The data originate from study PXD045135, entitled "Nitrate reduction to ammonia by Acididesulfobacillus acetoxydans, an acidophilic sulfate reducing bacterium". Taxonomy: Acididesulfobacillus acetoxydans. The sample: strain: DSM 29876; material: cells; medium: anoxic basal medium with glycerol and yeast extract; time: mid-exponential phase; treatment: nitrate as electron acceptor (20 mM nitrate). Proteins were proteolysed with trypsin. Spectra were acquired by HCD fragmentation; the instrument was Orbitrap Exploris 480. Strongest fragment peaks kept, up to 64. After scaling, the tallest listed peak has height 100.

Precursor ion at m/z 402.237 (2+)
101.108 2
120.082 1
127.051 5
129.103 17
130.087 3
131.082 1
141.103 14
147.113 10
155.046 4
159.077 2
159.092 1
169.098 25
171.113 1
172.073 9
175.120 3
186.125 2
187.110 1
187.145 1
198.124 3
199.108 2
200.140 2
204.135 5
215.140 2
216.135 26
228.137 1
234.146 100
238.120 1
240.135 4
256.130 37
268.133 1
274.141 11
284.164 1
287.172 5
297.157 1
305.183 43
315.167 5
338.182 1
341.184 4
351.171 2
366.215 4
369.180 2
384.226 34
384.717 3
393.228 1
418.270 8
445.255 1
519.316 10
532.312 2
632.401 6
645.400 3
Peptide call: GNLTLTGK
Probability correct: 0.99
Molecular formula: C34H62N10O12
Theoretical neutral mass: 802.4549 Da
Bonds covered: 6 of 7
Source protein: Lon protease (lon, A0A8S0WDQ5)
Residues: 619-626
Protein's organism: Acididesulfobacillus acetoxydans
Precursor neutral mass: 802.459 Da
Peak identities: 305.183 = y3; 129.103 = y1-18; 147.113 = y1; 519.316 = y5; 172.073 = b2; 418.270 = y4; 632.401 = y6; 204.135 = y2; 287.172 = y3-18; 155.046 = b2-17; 130.087 = y1-17; 101.108 = K immonium; 369.180 = b4-17; 186.125 = y2-18; 393.228 = parent-18^2; 187.110 = y2-17; 268.133 = b3-17